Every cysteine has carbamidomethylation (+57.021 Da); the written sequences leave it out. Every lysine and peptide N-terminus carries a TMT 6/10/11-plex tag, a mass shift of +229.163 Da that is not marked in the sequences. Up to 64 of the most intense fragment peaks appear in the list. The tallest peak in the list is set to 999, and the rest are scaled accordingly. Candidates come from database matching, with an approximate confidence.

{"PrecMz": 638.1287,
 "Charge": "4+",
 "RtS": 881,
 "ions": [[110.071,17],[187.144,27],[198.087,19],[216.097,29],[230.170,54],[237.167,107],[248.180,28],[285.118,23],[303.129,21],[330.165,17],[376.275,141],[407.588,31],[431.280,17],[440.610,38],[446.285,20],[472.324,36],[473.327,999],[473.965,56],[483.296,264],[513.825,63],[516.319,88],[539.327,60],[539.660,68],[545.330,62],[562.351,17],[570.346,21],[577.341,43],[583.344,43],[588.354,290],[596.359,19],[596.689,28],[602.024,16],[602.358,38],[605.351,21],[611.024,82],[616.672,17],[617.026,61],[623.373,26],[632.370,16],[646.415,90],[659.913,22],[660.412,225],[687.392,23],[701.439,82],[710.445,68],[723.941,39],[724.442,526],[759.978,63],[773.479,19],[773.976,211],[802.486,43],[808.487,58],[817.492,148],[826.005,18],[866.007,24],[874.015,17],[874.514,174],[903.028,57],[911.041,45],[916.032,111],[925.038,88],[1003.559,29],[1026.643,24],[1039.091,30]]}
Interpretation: KGRPEPPVQVSNTIDPK (0.99)
Modified residues: only the fixed ones | Error: -3.5 ppm | Cleavages seen: 12 of 16 | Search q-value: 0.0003 | Species: Chaetomium thermophilum | Neutral mass: 2548.486 Da | Stretches of unproven order: K1-E5
Ion assignments: y1 376.275 | y2 473.327 | y2^2 237.167 | y3 588.354 | y4 701.439 | y5 802.486 | y7 1003.559 | b5 1026.643 | b5^2 513.825 | b6^2 562.351 | b7^3 407.588 | b8^2 660.412 | b8^3 440.610 | b9^2 724.442 | b9^3 483.296 | b10^2 773.976 | b10^3 516.319 | b11^2 817.492 | b11^3 545.330 | b12^2 874.514 | b12^3 583.344 | b13^2 925.038 | b13^3 617.026 | b15^2 1039.091 | y3-H2O 570.346 | b11-H2O^2 808.487 | b12-NH3^2 866.007 | b13-H2O^2 916.032 | NT-H2O internal 198.087 | NT internal 216.097 | SNT-H2O internal 285.118 | SNT internal 303.129 | TID internal 330.165 | tag ion 230.170

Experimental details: The sample analysed here came from Thermochaetoides thermophila. Recorded for this sample: strain: CGMCC 3.17990; material: mycelium; medium: CCM medium; time: 3 days growth; temperature: 30, 50 and 55 °C mixed in one TMT set; fraction: 12. The protein sample was treated with trypsin for digestion. Tandem mass spectra were obtained on Q Exactive Plus by means of HCD fragmentation.